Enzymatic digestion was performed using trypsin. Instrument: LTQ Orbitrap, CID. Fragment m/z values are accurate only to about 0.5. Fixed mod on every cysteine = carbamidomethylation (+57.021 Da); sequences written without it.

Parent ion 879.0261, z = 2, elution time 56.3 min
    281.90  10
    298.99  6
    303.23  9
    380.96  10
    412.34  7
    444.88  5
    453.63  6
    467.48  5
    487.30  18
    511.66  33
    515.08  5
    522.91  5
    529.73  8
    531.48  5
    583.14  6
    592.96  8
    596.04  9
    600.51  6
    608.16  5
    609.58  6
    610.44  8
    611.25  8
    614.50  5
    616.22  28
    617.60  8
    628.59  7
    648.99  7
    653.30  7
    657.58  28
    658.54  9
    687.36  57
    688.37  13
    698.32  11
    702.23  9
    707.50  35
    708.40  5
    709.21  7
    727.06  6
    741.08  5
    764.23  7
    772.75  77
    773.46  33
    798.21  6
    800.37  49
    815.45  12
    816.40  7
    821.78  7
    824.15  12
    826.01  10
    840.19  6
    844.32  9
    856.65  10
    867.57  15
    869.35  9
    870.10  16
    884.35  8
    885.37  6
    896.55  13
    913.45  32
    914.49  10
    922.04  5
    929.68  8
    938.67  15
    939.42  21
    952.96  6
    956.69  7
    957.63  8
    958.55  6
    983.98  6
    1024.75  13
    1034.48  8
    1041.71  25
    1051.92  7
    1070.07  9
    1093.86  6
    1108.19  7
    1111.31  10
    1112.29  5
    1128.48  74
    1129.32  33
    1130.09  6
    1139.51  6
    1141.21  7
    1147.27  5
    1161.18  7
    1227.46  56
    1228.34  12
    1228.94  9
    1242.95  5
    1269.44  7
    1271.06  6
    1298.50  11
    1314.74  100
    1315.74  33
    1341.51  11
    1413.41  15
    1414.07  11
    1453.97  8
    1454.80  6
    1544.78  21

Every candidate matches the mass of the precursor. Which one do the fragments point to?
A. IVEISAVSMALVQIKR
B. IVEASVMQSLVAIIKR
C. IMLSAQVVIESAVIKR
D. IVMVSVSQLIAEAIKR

Best fit: D

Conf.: 99%
Peaks accounted for:
1314.74 y12
772.75 y14 2+
1128.48 y10
687.36 y6
1227.46 y11
800.37 y7
707.50 y13 2+
1129.32 y10 isotope
1315.74 y12 isotope
913.45 y8
616.22 y5
1041.71 y9
939.42 b9-H2O
1544.78 y14
487.30 y4
870.10 p-H2O 2+
1228.34 y11 isotope
698.32 b7-H2O
1341.51 b13
914.49 y8 isotope
844.32 b8
303.23 y2
611.25 b6-H2O
957.63 b9
614.50 y11 2+